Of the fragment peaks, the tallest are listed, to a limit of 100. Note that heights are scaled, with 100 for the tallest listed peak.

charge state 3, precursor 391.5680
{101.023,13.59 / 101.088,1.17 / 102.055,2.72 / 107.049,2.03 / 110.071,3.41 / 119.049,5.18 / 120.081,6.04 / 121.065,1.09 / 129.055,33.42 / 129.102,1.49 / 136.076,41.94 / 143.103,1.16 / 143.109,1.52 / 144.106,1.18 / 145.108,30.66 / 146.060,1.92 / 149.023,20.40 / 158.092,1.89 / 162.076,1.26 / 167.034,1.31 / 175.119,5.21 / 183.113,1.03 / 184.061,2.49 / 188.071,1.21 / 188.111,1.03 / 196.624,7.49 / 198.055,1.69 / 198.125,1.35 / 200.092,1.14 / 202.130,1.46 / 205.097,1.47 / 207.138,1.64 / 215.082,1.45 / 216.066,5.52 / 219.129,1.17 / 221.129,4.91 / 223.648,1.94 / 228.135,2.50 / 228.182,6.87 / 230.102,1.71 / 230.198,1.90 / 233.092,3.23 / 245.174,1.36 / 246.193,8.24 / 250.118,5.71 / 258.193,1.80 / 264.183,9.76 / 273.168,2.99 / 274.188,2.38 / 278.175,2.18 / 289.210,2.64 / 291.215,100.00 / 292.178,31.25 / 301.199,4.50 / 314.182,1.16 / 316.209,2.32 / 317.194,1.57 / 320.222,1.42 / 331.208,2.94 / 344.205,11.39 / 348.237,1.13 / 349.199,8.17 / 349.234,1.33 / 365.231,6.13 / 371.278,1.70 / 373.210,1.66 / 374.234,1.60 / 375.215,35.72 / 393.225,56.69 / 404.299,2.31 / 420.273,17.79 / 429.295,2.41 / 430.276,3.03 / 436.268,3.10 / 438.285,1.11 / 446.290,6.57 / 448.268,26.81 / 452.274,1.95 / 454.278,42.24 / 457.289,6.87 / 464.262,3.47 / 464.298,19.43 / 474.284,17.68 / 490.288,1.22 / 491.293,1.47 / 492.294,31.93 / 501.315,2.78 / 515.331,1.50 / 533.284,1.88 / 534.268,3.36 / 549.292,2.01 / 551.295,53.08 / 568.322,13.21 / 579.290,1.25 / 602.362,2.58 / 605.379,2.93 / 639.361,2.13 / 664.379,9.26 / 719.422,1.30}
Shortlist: {"[iTRAQ4plex]-FTVLNYK[iTRAQ4plex]": "firm, 99%"}
Modifications: an iTRAQ 4-plex tag on the N-terminus and an iTRAQ 4-plex tag on K7 | Monoisotopic mass: 1171.6845 Da | Precursor mass error: -2.0 ppm | Explained intensity: 63% | Organism: Mus musculus | Measured neutral mass: 1171.682 Da
Peak annotations:
  291.215 y1
  393.225 b2
  551.295 y3-NH3
  454.278 y2
  136.076 imm Y
  375.215 b2-H2O
  492.294 b3
  292.178 b1
  145.108 intact tag
  464.298 a3
  474.284 b3-H2O
  568.322 y3
  264.183 a1
  664.379 y4-NH3
  365.231 a2
  120.081 imm F
  436.268 y2-H2O
  605.379 b4
  228.135 int LN
  274.188 y1-NH3
  719.422 b5
  219.129 y2-NH3 2+

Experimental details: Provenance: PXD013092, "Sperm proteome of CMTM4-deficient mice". The sample was sourced from Mus musculus. Recorded for this sample: material: sperm; itraq mix: Cmtm4 knockout and wild type. Enzyme: trypsin. Instrument: Q Exactive.